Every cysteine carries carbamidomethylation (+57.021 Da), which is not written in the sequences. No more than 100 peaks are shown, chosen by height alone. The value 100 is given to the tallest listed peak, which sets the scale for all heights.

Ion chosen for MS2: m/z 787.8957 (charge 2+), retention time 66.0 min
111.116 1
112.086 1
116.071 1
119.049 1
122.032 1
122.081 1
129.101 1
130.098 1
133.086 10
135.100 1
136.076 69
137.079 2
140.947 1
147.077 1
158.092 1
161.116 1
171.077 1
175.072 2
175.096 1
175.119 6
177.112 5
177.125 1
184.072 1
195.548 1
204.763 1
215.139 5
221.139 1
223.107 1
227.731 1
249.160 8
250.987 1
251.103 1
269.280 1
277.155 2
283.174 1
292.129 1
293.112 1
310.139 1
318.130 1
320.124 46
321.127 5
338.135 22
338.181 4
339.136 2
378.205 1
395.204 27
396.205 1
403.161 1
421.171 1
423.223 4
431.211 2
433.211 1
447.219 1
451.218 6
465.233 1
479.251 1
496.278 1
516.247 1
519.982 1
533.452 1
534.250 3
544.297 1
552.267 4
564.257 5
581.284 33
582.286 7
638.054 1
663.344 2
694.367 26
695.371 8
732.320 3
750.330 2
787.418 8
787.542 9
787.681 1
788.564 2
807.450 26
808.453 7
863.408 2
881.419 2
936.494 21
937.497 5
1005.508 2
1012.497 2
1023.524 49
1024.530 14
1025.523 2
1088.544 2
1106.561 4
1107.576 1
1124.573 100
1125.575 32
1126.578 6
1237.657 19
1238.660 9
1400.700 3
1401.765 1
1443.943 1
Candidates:
  SSYITSEILWGYR: 0.99
Elemental formula: C73H107N17O22
Theoretical neutral mass: 1573.7777 Da
Matched intensity: 88%
Protein: G protein-activated inward rectifier potassium channel 2 (KCNJ6, P48051)
Protein positions: 323-335
Assignments:
imm R-17 112.086
imm Y 136.076
imm Y isotope 137.079
a2 147.077
y1-17 158.092
b2 175.072
y1 175.119
internal-IT 215.139
internal-SY-28 223.107
internal-YI-28 249.160
internal-SY 251.103
internal-YI 277.155
a3 310.139
internal-TSE 318.130
b3-18 320.124
b3-18 isotope 321.127
b3 338.135
y2 338.181
b3 isotope 339.136
internal-YIT 378.205
y3 395.204
y3 isotope 396.205
a4 423.223
internal-ITSE 431.211
b4-18 433.211
b4 451.218
internal-SYIT 465.233
b5-18 534.250
b5 552.267
y4-17 564.257
y4 581.284
y4 isotope 582.286
y5 694.367
y5 isotope 695.371
b7-18 750.330
y6 807.450
y6 isotope 808.453
b8-18 863.408
b8 881.419
y7 936.494
y7 isotope 937.497
y8-18 1005.508
y8 1023.524
y8 isotope 1024.530
y9-18 1106.561
y9 1124.573
y9 isotope 1125.575
y9 2nd isotope 1126.578
y10 1237.657
y10 isotope 1238.660

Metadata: Species of origin: Homo sapiens. The proteins were cleaved with trypsin. Fragmentation method: HCD.